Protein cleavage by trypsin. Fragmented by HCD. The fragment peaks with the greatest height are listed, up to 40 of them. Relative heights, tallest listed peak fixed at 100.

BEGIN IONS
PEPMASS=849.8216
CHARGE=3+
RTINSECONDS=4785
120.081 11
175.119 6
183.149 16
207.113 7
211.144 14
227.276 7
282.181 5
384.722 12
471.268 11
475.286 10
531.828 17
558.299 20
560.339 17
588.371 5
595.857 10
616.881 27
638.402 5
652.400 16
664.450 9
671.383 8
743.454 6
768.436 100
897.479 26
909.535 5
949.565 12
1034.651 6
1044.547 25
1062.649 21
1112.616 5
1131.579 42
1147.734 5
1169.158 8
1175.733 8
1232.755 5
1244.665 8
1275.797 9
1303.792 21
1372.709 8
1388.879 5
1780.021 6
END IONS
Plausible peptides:
  LPLALRPGMLIGALSFEPLSGPAAR [confident, 99%]
Modifications: none | Molecular formula: C117H195N31O30S | Precursor mass error: +0.9 ppm | Explained intensity: 89% | Cleavages seen: 16 of 24 | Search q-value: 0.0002 | Neutral mass: 2546.443 Da
Matched peaks:
y1+: 175.119
y5+: 471.268
y6+: 558.299
y7+: 671.383
y8+: 768.436
y8++: 384.722
y9+: 897.479
y10+: 1044.547
y11+: 1131.579
y12+: 1244.665
y22++: 1112.616
y23++: 1169.158
b2+: 211.144
b6+: 664.450
b9+: 949.565
b9++: 475.286
b10+: 1062.649
b10++: 531.828
b11+: 1175.733
b11++: 588.371
b12+: 1232.755
b12++: 616.881
b13+: 1303.792
b13++: 652.400
b17+: 1780.021
b15-H2O++: 743.454
a2+: 183.149
a10+: 1034.651
a11+: 1147.734
a13+: 1275.797
int(PLA): 282.181
F immonium: 120.081